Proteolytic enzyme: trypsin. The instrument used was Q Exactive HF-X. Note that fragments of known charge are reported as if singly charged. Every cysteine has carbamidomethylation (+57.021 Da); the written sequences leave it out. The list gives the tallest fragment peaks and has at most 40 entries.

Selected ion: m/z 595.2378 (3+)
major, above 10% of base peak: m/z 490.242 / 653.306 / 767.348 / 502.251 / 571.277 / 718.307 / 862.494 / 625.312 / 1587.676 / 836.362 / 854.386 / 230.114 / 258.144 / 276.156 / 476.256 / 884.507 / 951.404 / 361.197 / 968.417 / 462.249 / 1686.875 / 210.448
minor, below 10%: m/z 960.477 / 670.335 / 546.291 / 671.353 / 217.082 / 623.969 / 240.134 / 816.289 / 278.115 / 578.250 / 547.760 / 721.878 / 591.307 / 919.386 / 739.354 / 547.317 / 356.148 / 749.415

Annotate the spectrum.
mz,ion
276.16,y2+
502.25,y4+
816.29,y6+
361.20,b3+
490.24,b4+
653.31,b5+
767.35,b6+
854.39,b7+
968.42,b8+
258.14,y2-H2O+
571.28,y5-H3PO4+
718.31,y6-H3PO4+
919.39,y8-H3PO4+
836.36,b7-H2O+
951.40,b8-NH3+
462.25,a4+
625.31,a5+
739.35,a6+
278.12,internal YN
356.15,internal PEE

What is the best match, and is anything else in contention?
RFGEYNSNM(ox)S(ph)PEEK, probability 99%

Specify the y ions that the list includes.
y2, y4 and y6.